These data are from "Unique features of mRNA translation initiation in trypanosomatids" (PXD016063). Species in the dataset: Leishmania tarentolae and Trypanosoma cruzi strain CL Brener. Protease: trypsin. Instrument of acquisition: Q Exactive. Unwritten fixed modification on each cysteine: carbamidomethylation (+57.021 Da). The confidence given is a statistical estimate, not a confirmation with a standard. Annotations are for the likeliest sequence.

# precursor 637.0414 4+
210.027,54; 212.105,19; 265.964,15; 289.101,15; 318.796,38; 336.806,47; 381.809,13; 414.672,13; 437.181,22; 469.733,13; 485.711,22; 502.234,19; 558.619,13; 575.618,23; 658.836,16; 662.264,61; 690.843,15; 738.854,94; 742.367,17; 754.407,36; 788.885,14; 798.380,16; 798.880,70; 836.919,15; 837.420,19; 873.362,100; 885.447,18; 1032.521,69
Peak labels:
y6: 754.407
y7 +M: 885.447
y8 +F: 1032.521
y12^2: 658.836
y13^2 +C: 738.854
y15^2 +PV: 836.919
b4: 502.234
b5 +C: 662.264
b7 +PN: 873.362
b7^2: 437.181
b8^2 +P: 485.711
PN internal: 212.105
CGA internal: 289.101
y15^2+i: 837.420
Top hit: TRDECPNPVCGAGVFMAQHKDR
Probability: 90%
Mods: only the fixed ones | Theoretical neutral mass: 2544.1420 Da | Mass error: -2.2 ppm | Matched intensity: 59% | Cleavages seen: 9 of 21 | Precursor neutral mass: 2544.136 Da